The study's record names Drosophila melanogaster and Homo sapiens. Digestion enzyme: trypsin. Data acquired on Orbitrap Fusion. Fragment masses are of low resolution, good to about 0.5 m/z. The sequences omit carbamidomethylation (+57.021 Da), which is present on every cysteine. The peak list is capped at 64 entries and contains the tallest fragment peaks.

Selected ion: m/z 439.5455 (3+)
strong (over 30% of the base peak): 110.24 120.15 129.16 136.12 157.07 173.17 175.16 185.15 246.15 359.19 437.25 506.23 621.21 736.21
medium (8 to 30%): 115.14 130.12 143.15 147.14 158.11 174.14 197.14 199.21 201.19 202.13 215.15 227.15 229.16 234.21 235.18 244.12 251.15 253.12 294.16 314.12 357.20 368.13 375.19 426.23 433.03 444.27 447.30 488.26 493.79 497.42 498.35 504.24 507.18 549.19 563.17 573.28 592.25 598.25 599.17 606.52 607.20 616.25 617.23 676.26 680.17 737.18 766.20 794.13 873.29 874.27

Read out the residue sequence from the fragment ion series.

With m/z 439.5455 and charge 3+, the precursor has a neutral mass of 1315.615 Da.

y series, read from the C-terminus, beginning at water plus a proton (19.018):
y1 175.16: +156.14 = R
y2 246.15: +70.99 = A
y3 359.19: +113.04 = L/I
y4 506.23: +147.04 = F
y5 621.21: +114.98 = D
y6 736.21: +115.00 = D
y7 873.29: +137.08 = H
The whole peptide (MH+) lies 443.33 above the last y ion, matching residues left unassigned

Beginning at a proton (1.007), read the b ions from the N-terminus:
b2 202.13: +201.12 = possibly N + S
b4 444.27: +242.14 = possibly E + L/I, or K/Q + N

Together the steps give <gap 201.12><gap 242.14>HDDFLAR, with each open stretch written as its mass. I and L are not distinguished.

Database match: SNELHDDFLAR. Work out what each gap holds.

SN weighs 201.075, for the gap of 201.12.
EL weighs 242.127, for the gap of 242.14.
Peptide mass: 1315.616 Da (calculated).

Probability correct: 0.99
What each peak is: 175.16 -> y1, 246.15 -> y2, 359.19 -> y3, 506.23 -> y4, 621.21 -> y5, 736.21 -> y6, 873.29 -> y7, 437.25 -> y7++, 493.79 -> y8++, 202.13 -> b2, 444.27 -> b4, 157.07 -> y1-H2O, 488.26 -> y4-H2O, 426.23 -> b4-H2O, 110.24 -> imm(H), 120.15 -> imm(F), 507.18 -> y4 isotope, 737.18 -> y6 isotope, 874.27 -> y7 isotope